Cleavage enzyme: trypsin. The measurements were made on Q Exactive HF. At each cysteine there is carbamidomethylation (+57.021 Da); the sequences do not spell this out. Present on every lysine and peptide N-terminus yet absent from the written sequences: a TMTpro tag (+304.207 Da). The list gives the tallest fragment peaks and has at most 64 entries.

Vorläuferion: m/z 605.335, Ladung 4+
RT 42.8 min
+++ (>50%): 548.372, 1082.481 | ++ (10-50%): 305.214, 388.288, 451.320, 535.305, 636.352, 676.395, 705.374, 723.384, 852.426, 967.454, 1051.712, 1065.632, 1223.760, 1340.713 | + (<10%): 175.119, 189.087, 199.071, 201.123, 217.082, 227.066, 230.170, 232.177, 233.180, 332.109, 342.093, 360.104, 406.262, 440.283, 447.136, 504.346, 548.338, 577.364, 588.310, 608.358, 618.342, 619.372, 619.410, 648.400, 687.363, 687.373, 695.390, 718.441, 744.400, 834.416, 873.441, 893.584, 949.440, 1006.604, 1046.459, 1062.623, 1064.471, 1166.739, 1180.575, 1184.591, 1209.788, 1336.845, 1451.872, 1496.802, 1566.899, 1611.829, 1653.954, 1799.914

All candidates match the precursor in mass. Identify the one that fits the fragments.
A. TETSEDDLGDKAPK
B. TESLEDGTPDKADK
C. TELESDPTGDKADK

A; TETSEDDLGDKAPK. Matched b and y ion counts: 17 for A, 3 for B and 4 for C.

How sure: 0.99
Identified fragments: 451.320 (y1+) | 548.372 (y2+) | 619.410 (y3+) | 1051.712 (y4+) | 1166.739 (y5+) | 1223.760 (y6+) | 1336.845 (y7+) | 1451.872 (y8+) | 1566.899 (y9+) | 406.262 (b1+) | 535.305 (b2+) | 636.352 (b3+) | 723.384 (b4+) | 852.426 (b5+) | 967.454 (b6+) | 1082.481 (b7+) | 1799.914 (b11+) | 618.342 (b3-H2O+) | 705.374 (b4-H2O+) | 834.416 (b5-H2O+) | 949.440 (b6-H2O+) | 1064.471 (b7-H2O+) | 608.358 (a3+) | 695.390 (a4+) | 189.087 (internal TS) | 199.071 (internal SE-H2O) | 217.082 (internal SE) | 332.109 (internal SED) | 342.093 (internal EDD-H2O) | 360.104 (internal EDD) | 447.136 (internal SEDD) | 504.346 (internal KA) | 548.338 (internal DK) | 619.372 (internal DKA) | 676.395 (internal GDKA) | 718.441 (internal LGDK) | 305.214 (tag ion)